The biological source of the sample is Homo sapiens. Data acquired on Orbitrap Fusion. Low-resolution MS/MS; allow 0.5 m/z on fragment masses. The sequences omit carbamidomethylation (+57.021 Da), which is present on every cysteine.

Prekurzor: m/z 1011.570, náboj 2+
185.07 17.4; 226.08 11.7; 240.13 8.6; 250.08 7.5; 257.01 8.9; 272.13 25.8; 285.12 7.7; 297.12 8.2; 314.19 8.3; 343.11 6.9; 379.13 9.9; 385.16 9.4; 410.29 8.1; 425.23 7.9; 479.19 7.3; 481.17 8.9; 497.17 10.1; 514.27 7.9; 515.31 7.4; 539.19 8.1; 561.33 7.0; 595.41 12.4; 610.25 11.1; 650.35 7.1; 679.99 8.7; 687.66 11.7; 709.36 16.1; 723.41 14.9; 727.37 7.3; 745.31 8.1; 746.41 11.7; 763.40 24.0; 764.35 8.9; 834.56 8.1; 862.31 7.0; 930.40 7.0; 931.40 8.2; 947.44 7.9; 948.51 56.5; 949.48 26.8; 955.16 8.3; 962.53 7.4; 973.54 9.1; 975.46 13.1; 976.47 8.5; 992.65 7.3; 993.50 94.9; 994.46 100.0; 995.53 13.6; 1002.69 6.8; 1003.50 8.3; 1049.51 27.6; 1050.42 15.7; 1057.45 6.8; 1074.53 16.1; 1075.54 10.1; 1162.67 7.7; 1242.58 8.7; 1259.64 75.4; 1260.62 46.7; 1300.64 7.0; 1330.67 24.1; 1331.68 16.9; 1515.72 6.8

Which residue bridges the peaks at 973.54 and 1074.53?
Peak-to-peak difference 100.99; matches threonine (T), residue mass 101.05.

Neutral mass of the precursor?
The value is 2021.125 Da, the product of (m/z − 1.00728) and 2.

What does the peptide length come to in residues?
Residues: 19.

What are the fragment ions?
- y2 +AK[Label:13C(6)15N(2)], 226.08
- y4 +AL, 410.29
- y6 +GQ, 595.41
- y7 +Q, 723.41
- y9 +PQ, 948.51
- y10 +T, 1049.51
- y11 +I, 1162.67
- y12 +P, 1259.64
- y13 +A, 1330.67
- y15 +GQ, 1515.72
- y18++ +K[Label:13C(6)15N(2)]EQ, 955.16
- b2 +LK[Label:13C(6)15N(2)], 250.08
- b3 +E, 379.13
- b7, 763.40
- b9 +PI, 973.54
- b10 +T, 1074.53
- b12++ +PQ, 650.35
- y9-H2O, 930.40
- y9-NH3, 931.40
- y12-NH3, 1242.58
- b7-H2O, 745.31
- b7-NH3, 746.41
- b10-NH3, 1057.45
- a4, 479.19
- prec-H2O++, 1002.69
- prec-NH3++, 1003.50
- b7 isotope, 764.35
- y9 isotope, 949.48
- y10 isotope, 1050.42
- b10 isotope, 1075.54
- y12 isotope, 1260.62
- y13 isotope, 1331.68

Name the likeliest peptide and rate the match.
{"LK[Label:13C(6)15N(2)]EQGQAPITPQQGQALAK[Label:13C(6)15N(2)]": 0.99}

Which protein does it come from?
Rho-related GTP-binding protein RhoG (RHOG, P84095), residues 129 to 147.

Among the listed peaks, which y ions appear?
y2, y4, y6, y7, y9, y10, y11, y12, y13, y15 and y18.

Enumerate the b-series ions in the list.
b2, b3, b7, b9, b10 and b12.

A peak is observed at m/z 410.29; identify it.
The peak at m/z 410.29 is assigned to y4, which represents the last 4 residues (ALAK), charge 1+.